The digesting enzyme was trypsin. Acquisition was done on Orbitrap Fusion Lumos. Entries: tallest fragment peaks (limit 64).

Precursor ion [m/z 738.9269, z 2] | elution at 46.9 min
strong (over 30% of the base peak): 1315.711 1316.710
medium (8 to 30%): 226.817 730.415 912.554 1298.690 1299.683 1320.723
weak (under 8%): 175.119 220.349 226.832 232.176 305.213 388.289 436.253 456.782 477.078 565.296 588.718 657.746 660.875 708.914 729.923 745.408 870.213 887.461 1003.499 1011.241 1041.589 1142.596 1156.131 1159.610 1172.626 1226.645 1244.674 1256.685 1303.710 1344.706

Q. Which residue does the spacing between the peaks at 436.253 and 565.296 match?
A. The gap equals 129.043 and corresponds to glutamate (E), which has a residue mass of 129.043.

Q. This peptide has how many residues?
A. Residues: 7.

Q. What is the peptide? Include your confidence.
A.
* [+304.2071]-MEGTFK[+304.2071]R [85%]

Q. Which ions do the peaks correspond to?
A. 175.119 y1+, 305.213 tag ion, 436.253 b1+, 456.782 y5++, 565.296 b2+, 729.923 precursor-H2O++, 730.415 precursor-NH3++, 912.554 y5+, 1041.589 y6+

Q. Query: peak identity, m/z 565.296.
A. Identity of m/z 565.296: b2+ - the first 2 residues (ME), charge 1+.

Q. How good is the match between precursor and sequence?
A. Calculated m/z 738.9281 implies an error of -1.6 ppm.